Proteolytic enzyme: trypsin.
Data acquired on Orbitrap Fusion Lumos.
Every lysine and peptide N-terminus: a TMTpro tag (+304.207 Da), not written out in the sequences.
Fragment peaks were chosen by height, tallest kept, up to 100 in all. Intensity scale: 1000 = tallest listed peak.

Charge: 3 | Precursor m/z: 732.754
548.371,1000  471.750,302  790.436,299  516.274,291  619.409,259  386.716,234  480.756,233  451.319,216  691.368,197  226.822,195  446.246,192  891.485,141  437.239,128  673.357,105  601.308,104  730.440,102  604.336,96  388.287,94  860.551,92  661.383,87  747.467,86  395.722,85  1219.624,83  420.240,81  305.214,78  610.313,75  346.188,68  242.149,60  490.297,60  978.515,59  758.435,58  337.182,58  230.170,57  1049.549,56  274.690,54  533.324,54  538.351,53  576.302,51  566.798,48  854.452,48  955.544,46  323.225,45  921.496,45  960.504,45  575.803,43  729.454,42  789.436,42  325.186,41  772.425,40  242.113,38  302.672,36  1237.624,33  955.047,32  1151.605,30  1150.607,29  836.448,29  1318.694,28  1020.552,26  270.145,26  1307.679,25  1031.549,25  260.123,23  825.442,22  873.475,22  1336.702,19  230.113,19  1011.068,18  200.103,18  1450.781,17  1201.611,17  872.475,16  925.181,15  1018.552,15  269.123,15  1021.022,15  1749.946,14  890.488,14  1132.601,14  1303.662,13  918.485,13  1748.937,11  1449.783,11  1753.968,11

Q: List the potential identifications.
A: NNASVTSATSVIQAPK
Confidence in the match: 99%
Alternative assignments: none found

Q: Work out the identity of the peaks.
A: 200.103 QA internal, 242.113 TSA-H2O internal, 242.149 IQ internal, 260.123 TSA internal, 274.690 y2^2+, 305.214 whole tag, 451.319 y1, 516.274 b2-NH3, 548.371 y2, 604.336 b3, 619.409 y3, 673.357 b4-H2O, 691.368 b4, 729.454 y4-H2O, 730.440 y4-NH3, 747.467 y4, 772.425 b5-H2O, 790.436 b5, 860.551 y5, 873.475 b6-H2O, 891.485 b6, 960.504 b7-H2O, 978.515 b7, 1031.549 b8-H2O, 1049.549 b8, 1150.607 b9, 1151.605 b9 isotope, 1219.624 b10-H2O, 1237.624 b10, 1318.694 b11-H2O, 1336.702 b11, 1449.783 b12, 1450.781 b12 isotope